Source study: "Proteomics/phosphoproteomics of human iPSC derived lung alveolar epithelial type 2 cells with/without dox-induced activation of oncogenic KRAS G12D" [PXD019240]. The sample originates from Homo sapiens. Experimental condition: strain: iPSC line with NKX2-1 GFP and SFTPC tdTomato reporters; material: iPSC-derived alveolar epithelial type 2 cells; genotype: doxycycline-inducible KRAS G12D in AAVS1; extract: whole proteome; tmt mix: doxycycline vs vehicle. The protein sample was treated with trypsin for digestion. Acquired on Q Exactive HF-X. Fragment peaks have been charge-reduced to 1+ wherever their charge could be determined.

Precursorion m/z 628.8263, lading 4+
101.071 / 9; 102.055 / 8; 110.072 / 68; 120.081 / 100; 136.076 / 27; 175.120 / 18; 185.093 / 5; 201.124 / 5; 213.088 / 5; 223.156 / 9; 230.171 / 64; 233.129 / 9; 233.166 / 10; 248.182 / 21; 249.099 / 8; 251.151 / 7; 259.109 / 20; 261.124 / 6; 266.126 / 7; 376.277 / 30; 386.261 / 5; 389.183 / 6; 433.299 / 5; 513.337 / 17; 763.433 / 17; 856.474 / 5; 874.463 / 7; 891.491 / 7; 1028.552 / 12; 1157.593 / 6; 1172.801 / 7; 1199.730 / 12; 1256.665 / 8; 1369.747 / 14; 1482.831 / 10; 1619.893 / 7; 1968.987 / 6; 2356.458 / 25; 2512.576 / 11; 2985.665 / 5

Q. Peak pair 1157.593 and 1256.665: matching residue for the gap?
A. Peak-to-peak difference 99.072; matches valine (V), residue mass 99.068.

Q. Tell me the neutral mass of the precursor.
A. Multiplying (m/z − 1.00728) by 4 gives a neutral mass of 2511.276 Da.

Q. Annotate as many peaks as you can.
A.
- immonium Q, 101.071
- a1, 102.055
- immonium H, 110.072
- immonium F, 120.081
- immonium Y, 136.076
- DP-CO internal, 185.093
- DP internal, 213.088
- HI-CO internal, 223.156
- whole tag, 230.171
- PY-CO internal, 233.129
- HI internal, 251.151
- b2-H2O, 259.109
- PY internal, 261.124
- QH internal, 266.126
- y1, 376.277
- PYQ internal, 389.183
- y2, 513.337
- y4, 763.433
- y5, 891.491
- y6, 1028.552
- y7, 1157.593
- y8, 1256.665
- y9, 1369.747
- y10, 1482.831
- y11, 1619.893

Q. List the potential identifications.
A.
1. (+42.01)-SFIDPYQHIIVEHQYSHK(+229.16) - 99%

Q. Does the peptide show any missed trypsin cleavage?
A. None.

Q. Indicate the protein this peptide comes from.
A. Cytosolic phospholipase A2 (PLA2G4A, P47712), residues 2 to 19.